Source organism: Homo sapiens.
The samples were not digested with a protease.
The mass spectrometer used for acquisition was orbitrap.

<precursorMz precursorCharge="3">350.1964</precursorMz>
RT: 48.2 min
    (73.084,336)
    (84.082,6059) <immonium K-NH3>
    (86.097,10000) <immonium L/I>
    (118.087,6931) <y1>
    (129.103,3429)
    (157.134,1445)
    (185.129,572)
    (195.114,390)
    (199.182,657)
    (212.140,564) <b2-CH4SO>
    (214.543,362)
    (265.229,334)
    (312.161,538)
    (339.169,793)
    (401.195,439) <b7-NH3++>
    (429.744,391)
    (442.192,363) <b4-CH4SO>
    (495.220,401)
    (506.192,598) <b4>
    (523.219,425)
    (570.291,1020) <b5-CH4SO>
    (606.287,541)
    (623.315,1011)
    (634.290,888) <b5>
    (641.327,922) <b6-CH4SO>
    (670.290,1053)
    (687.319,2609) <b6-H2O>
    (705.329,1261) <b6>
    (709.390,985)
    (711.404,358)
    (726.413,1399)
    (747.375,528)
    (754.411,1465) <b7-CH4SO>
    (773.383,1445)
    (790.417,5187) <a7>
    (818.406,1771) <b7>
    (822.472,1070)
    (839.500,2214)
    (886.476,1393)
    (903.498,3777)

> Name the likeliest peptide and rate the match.
1) KM[Oxidation]DDKALLV (high, 99%)

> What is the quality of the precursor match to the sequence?
Referenced to the computed m/z of 350.1951, the error is +3.7 ppm.

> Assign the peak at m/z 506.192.
The signal at m/z 506.192 corresponds to b4, namely the first 4 residues (KMDD), charge 1+.